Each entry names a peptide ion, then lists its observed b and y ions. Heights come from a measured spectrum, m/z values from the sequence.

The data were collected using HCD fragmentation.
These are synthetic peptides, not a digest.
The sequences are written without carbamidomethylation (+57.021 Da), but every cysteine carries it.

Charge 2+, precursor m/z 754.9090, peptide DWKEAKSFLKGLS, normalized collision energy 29
- 106.05  60 <y1>
- 219.13  70 <y2>
- 276.16  20 <y3>
- 302.11  240 <b2>
- 404.25  430 <y4>
- 430.21  90 <b3>
- 517.33  100 <y5>
- 540.31  20 <y10(2+)>
- 559.25  300 <b4>
- 604.36  520 <y11(2+)>
- 617.33  490 <b10(2+)>
- 630.29  220 <b5>
- 645.85  420 <b11(2+)>
- 664.40  50 <y6>
- 697.40  630 <y12(2+)>
- 702.39  1000 <b12(2+)>
- 751.43  190 <y7>
- 758.38  80 <b6>
- 879.53  140 <y8>
- 950.57  240 <y9>
- 992.48  70 <b8>
- 1079.61  320 <y10>
- 1105.57  240 <b9>
- 1207.70  100 <y11>
- 1233.66  50 <b10>

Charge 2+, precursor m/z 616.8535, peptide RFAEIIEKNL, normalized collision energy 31
- 132.10  30 <y1>
- 246.14  170 <y2>
- 365.72  20 <b6(2+)>
- 374.24  140 <y3>
- 494.28  60 <b8(2+)>
- 503.28  60 <y4>
- 504.26  100 <b4>
- 551.31  370 <b9(2+)>
- 616.37  170 <y5>
- 617.34  1000 <b5>
- 729.45  10 <y6>
- 730.42  360 <b6>
- 859.47  560 <b7>
- 987.56  290 <b8>

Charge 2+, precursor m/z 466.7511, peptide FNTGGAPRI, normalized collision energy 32
- 132.10  40 <y1>
- 262.12  400 <b2>
- 288.20  20 <y2>
- 336.20  20 <y7(2+)>
- 363.17  40 <b3>
- 385.26  290 <y3>
- 456.29  90 <y4>
- 513.31  390 <y5>
- 570.34  780 <y6>
- 671.38  1000 <y7>
- 785.43  210 <y8>

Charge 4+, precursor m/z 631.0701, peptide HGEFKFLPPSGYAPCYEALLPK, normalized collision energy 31
- 147.11  110 <y1>
- 195.09  60 <b2>
- 244.17  670 <y2>
- 324.13  30 <b3>
- 357.25  120 <y3>
- 373.68  10 <b6(2+)>
- 417.24  30 <y7(2+)>
- 430.23  50 <b7(2+)>
- 470.33  50 <y4>
- 471.20  30 <b4>
- 477.91  10 <b13(3+)>
- 478.75  50 <b8(2+)>
- 497.26  20 <y8(2+)>
- 527.28  10 <b9(2+)>
- 541.37  160 <y5>
- 545.78  970 <y9(2+)>
- 570.80  40 <b10(2+)>
- 581.30  60 <y10(2+)>
- 599.31  510 <b11(2+)>
- 670.41  200 <y6>
- 680.84  620 <b12(2+)>
- 716.36  1000 <b13(2+)>
- 764.88  20 <b14(2+)>
- 795.40  10 <y21(3+)>
- 831.91  30 <y15(2+)>
- 833.48  310 <y7>
- 844.90  120 <b15(2+)>
- 859.45  170 <b7>
- 926.43  10 <b16(2+)>
- 956.50  20 <b8>
- 993.51  110 <y8>
- 1026.47  20 <b18(2+)>
- 1090.56  220 <y9>
- 1197.61  20 <b11>
- 1431.71  20 <b13>

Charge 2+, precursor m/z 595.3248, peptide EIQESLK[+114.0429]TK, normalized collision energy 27
- 147.11  100 <y1>
- 243.13  200 <b2>
- 248.16  310 <y2>
- 345.71  20 <y5(2+)>
- 371.19  140 <b3>
- 474.26  400 <y7(2+)>
- 490.30  460 <y3>
- 500.24  50 <b4>
- 530.80  90 <y8(2+)>
- 587.27  30 <b5>
- 603.38  300 <y4>
- 690.41  830 <y5>
- 700.35  30 <b6>
- 819.46  1000 <y6>
- 942.49  30 <b7>
- 947.52  690 <y7>
- 1043.54  20 <b8>

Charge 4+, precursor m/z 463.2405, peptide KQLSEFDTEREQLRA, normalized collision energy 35
- 246.16  30 <y2>
- 257.16  50 <b2>
- 359.24  60 <y3>
- 370.24  130 <b3>
- 386.72  100 <y6(2+)>
- 451.25  180 <y7(2+)>
- 457.28  80 <b4>
- 487.30  40 <y4>
- 501.77  820 <y8(2+)>
- 559.28  1000 <y9(2+)>
- 586.32  270 <b5>
- 632.82  320 <y10(2+)>
- 697.34  30 <y11(2+)>
- 733.39  10 <b6>

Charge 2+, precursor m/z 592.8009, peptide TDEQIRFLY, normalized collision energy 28
- 182.08  971 <y1>
- 217.08  147 <b2>
- 295.17  294 <y2>
- 346.12  59 <b3>
- 372.19  88 <b6(2+)>
- 445.72  471 <b7(2+)>
- 502.26  265 <b8(2+)>
- 598.33  294 <y4>
- 743.37  294 <b6>
- 890.44  1000 <b7>
- 1003.52  824 <b8>

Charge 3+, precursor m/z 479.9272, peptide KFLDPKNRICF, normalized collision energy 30
- 166.09  30 <y1>
- 276.17  20 <b2>
- 326.12  50 <y2>
- 389.25  10 <b3>
- 419.22  50 <y6(2+)>
- 467.75  1000 <y7(2+)>
- 504.28  270 <b4>
- 655.34  30 <y10(2+)>
- 709.35  100 <y5>
- 837.44  40 <y6>

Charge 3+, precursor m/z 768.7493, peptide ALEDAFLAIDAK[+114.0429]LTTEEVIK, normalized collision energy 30
- 147.11  230 <y1>
- 185.13  1000 <b2>
- 260.20  200 <y2>
- 314.17  210 <b3>
- 429.20  250 <b4>
- 488.31  130 <y4>
- 500.24  180 <b5>
- 587.84  160 <y9(2+)>
- 617.35  110 <y5>
- 623.36  100 <y10(2+)>
- 647.30  310 <b6>
- 680.87  190 <y11(2+)>
- 718.40  290 <y6>
- 737.41  190 <y12(2+)>
- 760.39  240 <b7>
- 772.93  370 <y13(2+)>
- 819.45  690 <y7>
- 829.47  330 <y14(2+)>
- 903.01  340 <y15(2+)>
- 932.53  660 <y8>
- 938.52  300 <y16(2+)>
- 996.04  320 <y17(2+)>
- 1060.56  570 <y18(2+)>
- 1174.67  200 <y9>
- 1245.70  250 <y10>
- 1360.73  510 <y11>
- 1473.82  260 <y12>
- 1544.85  190 <y13>

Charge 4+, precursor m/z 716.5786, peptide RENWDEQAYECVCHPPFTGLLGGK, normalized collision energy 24
- 147.11  50 <y1>
- 204.13  30 <y2>
- 261.16  90 <y3>
- 351.15  120 <b5(2+)>
- 400.19  110 <b3>
- 415.68  260 <b6(2+)>
- 479.70  180 <b7(2+)>
- 493.79  80 <y10(2+)>
- 514.92  30 <y14(3+)>
- 515.22  350 <b8(2+)>
- 544.35  20 <y6>
- 557.94  50 <y15(3+)>
- 562.32  90 <y11(2+)>
- 586.27  210 <b4>
- 596.75  70 <b9(2+)>
- 612.29  230 <y16(3+)>
- 635.97  60 <y17(3+)>
- 642.33  150 <y12(2+)>
- 678.66  50 <y18(3+)>
- 691.87  170 <y13(2+)>
- 701.30  450 <b5>
- 771.88  570 <y14(2+)>
- 830.34  370 <b6>
- 836.40  830 <y15(2+)>
- 917.93  1000 <y16(2+)>
- 953.45  610 <y17(2+)>
- 958.40  240 <b7>
- 986.57  200 <y10>
- 1017.48  100 <y18(2+)>
- 1029.44  370 <b8>
- 1192.50  40 <b9>

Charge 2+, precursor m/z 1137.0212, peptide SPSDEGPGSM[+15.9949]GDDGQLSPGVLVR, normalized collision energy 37
- 175.12  290 <y1>
- 185.09  180 <b2>
- 272.12  50 <b3>
- 274.19  120 <y2>
- 387.15  160 <b4>
- 387.27  230 <y3>
- 486.34  30 <y4>
- 516.19  30 <b5>
- 543.36  90 <y5>
- 573.22  50 <b6>
- 640.41  1000 <y6>
- 727.29  40 <b8>
- 727.45  510 <y7>
- 840.53  280 <y8>
- 850.92  50 <y17(2+)>
- 968.59  50 <y9>
- 1025.61  480 <y10>
- 1140.64  220 <y11>
- 1255.66  70 <y12>
- 1312.69  270 <y13>
- 1459.72  30 <y14>